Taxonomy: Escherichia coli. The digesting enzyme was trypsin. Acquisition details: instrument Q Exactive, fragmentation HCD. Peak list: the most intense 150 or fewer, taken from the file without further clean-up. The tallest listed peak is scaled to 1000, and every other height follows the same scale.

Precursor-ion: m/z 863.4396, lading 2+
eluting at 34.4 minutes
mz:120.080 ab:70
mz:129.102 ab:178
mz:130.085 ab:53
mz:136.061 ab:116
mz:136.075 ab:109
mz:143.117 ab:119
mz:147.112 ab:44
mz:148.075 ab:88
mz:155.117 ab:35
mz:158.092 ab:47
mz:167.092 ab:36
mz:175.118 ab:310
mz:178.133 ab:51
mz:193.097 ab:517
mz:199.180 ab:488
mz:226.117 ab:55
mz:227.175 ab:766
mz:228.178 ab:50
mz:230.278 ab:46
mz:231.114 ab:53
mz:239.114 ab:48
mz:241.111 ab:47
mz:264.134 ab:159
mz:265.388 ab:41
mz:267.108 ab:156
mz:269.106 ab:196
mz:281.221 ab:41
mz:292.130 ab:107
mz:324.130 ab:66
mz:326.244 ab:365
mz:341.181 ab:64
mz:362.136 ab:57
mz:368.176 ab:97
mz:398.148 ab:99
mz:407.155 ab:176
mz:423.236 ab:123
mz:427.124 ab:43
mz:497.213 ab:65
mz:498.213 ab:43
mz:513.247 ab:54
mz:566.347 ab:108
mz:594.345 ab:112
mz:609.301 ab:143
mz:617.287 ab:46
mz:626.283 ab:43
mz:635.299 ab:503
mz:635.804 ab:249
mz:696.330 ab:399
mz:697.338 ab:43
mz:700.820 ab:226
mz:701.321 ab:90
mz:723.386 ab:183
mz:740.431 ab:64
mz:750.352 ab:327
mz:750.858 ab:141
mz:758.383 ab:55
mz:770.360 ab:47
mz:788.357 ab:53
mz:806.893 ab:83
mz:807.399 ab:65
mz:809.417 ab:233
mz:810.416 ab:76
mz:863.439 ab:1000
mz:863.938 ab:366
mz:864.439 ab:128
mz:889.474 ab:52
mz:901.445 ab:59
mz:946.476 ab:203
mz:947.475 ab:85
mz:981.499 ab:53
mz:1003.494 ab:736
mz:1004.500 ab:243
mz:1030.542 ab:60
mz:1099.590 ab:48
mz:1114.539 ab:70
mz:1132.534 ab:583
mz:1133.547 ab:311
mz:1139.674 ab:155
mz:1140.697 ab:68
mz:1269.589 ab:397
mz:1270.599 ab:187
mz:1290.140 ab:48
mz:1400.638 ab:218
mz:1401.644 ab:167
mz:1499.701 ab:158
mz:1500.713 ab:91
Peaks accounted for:
parent++: 863.44
b2: 227.18
y9: 1003.49
y10: 1132.53
y11++: 635.30
a2: 199.18
y6: 696.33
y11: 1269.59
parent++ isotope: 863.94
b3: 326.24
y13++: 750.35
y10 isotope: 1133.55
y1: 175.12
y11++ isotope: 635.80
y9 isotope: 1004.50
y7: 809.42
y12++: 700.82
y12: 1400.64
y8: 946.48
internal MH: 269.11
y11 isotope: 1270.60
b6: 723.39
y12 isotope: 1401.64
y13: 1499.70
internal HE: 267.11
y5: 609.30
y13++ isotope: 750.86
parent++ 2nd isotope: 864.44
y3: 423.24
b5: 594.35
a5: 566.35
internal MHE: 398.15
internal VMH: 368.18
y13 isotope: 1500.71
y12++ isotope: 701.32
y8 isotope: 947.48
y14++: 806.89
y7 isotope: 810.42
immonium F: 120.08
y10-H2O: 1114.54
internal HEG: 324.13
y14++ isotope: 807.40
b9: 1030.54
internal VM: 231.11
b2 isotope: 228.18
internal HE-CO: 239.11
internal MH-CO: 241.11
y1-NH3: 158.09
y6 isotope: 697.34
Sequence: IIVMHEGHLSGEFTR (very strong)
Modified residues: none | Molecular formula: C76H120N22O22S | Intensity explained: 78% | Bond coverage: 12 of 14 | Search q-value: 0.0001 | From protein: Ribose import ATP-binding protein RbsA 1 (rbsA1, Q8XAW7) | Protein positions: 465-479 | Taxon: Escherichia coli | Measured neutral mass: 1724.865 Da | Order not fixed by the main ion series: G11-E12, F13-T14